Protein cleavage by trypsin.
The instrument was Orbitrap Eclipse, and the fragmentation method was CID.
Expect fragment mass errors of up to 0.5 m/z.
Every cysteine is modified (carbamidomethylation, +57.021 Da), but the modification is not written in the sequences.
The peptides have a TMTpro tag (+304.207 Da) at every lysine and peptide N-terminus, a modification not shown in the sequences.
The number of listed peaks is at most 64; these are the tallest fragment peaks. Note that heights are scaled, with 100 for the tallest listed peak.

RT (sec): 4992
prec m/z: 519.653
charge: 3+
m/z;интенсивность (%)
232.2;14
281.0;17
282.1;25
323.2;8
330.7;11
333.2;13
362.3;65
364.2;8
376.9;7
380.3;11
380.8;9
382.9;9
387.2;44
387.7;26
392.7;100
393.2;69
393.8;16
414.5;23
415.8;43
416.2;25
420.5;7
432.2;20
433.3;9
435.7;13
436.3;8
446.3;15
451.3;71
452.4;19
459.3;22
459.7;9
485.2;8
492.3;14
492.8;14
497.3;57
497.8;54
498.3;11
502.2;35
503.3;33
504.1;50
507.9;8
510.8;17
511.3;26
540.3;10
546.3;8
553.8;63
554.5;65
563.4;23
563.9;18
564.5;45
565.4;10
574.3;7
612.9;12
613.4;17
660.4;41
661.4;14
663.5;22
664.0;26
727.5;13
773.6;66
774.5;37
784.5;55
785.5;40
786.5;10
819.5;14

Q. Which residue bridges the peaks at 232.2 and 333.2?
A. The residue mass of threonine (T) is 101.0, which matches the gap of 101.0.

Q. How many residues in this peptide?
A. Number of residues: 14.

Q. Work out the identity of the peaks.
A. y2 232.2, y3 333.2, b1 362.3, y8(2+) 392.7, y4 432.2, b7(2+) 435.7, b8(2+) 492.3, b3 546.3, b10-H2O(2+) 554.5, b10(2+) 563.4, y6 574.3, b11(2+) 612.9, b5 660.4, b5 M+1 661.4, b12(2+) 663.5, b6 773.6, b6 M+1 774.5, y8 784.5

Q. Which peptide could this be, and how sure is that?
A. {"GIAGGLPLAAVTGR": "firm, 99%"}